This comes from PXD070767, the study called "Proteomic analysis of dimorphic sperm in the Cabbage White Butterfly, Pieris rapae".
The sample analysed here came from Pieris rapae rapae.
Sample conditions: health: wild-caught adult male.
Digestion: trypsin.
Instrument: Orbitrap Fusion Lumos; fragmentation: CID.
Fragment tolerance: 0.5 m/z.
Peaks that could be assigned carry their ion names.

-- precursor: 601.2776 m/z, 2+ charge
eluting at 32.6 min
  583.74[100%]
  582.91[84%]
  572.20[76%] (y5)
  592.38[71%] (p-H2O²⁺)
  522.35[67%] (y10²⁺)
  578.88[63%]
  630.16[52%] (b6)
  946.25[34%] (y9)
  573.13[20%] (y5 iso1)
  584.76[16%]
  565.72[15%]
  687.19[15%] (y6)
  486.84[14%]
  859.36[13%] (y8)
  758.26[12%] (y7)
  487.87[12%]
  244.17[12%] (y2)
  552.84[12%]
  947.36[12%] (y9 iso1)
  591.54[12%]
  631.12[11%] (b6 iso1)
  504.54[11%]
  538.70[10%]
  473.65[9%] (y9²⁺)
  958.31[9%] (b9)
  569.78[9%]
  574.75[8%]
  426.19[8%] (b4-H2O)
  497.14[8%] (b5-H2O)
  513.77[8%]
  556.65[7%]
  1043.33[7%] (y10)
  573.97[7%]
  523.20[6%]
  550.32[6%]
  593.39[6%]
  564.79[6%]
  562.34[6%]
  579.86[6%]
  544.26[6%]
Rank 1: (cam)-TPSTADPC(cam)APK (confidence 85%)
PTMs: carbamidomethylation on the N-terminus and carbamidomethylation on C8 | Formula: C49H80N14O19S | Theoretical neutral mass: 1200.5445 Da | Mass error: -3.2 ppm | Bonds covered: 7 of 10 | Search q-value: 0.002 | Residues whose order the peaks leave open: P7-A9, P10-K11